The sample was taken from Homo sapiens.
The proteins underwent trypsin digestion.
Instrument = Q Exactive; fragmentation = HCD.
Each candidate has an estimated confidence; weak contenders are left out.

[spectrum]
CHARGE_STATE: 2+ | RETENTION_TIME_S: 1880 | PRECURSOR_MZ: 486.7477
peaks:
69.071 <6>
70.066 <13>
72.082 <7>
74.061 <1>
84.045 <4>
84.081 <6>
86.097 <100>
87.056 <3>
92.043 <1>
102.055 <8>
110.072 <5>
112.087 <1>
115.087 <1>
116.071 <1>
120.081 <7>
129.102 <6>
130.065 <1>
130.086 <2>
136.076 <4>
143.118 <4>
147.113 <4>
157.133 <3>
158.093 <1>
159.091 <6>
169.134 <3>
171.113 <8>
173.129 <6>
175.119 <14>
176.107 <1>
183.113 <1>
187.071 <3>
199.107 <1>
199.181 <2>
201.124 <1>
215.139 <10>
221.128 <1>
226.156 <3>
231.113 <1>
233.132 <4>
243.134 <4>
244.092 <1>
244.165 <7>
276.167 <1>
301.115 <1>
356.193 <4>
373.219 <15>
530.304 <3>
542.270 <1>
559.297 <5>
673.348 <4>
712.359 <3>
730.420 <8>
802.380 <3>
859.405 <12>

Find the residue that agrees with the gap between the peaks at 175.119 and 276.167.
Delta = 101.048; match: threonine (T) (residue mass 101.048).

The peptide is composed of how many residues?
Its length is 8 residues.

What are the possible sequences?
* IGENWPTR (99%)

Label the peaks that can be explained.
imm(P) at 70.07, imm(T) at 74.06, imm(E-H2O) at 84.05, imm(L/I) at 86.10, imm(N) at 87.06, imm(E) at 102.06, imm(R-NH3) at 112.09, a2 at 143.12, y1-NH3 at 158.09, imm(W) at 159.09, b2 at 171.11, y1 at 175.12, internal-GE at 187.07, internal-PT at 199.11, internal-EN at 244.09, y2 at 276.17, internal-GEN at 301.12, y3-NH3 at 356.19, y3 at 373.22, y4-NH3 at 542.27, y4 at 559.30, y5 at 673.35, y6 at 802.38, y7 at 859.41

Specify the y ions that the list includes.
y1, y2, y3, y4, y5, y6 and y7.